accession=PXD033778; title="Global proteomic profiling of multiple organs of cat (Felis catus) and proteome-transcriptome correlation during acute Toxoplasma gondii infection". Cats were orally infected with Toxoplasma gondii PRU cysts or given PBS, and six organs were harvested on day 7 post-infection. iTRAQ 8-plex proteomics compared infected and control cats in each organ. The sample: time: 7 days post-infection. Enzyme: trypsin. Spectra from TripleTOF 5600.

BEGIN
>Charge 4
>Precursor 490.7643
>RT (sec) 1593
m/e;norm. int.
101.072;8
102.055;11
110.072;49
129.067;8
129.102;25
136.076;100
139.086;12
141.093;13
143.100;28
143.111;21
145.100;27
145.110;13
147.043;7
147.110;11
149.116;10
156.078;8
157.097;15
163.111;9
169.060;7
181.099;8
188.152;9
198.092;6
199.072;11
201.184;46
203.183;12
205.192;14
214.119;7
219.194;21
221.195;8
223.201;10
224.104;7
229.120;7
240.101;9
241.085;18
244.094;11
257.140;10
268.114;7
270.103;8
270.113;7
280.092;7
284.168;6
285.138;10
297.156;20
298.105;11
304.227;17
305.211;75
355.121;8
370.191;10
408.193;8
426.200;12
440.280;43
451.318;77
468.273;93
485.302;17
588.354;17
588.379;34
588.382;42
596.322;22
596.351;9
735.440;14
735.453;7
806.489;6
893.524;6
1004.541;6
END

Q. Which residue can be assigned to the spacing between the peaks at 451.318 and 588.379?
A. The interval measures 137.061 and matches histidine (H), residue mass 137.059.

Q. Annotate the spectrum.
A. 451.318 y1 +K[iTRAQ8plex], 588.379 y2 +H, 735.440 y3 +F, 806.489 y4 +A, 893.524 y5 +S, 468.273 b1 +[iTRAQ8plex]-Y, 1004.541 y6-H2O, 440.280 a1, 214.119 internal-GGV, 244.094 internal-EGG, 101.072 imm(Q), 102.055 imm(E), 110.072 imm(H), 136.076 imm(Y), 305.211 intact tag

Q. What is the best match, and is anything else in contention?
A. [iTRAQ8plex]-YQEGGVESAFHK[iTRAQ8plex]
Chance of being right: 99%

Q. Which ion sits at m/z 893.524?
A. The ion y5 accounts for m/z 893.524: the last 5 residues (SAFHK), charge 1+.

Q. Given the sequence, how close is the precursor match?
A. theoretical_mz=490.7651; error=-1.6 ppm.

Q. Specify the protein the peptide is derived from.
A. Gelsolin-like domain-containing protein (CAPG, A0ABI7W0S4), residues 145 to 156.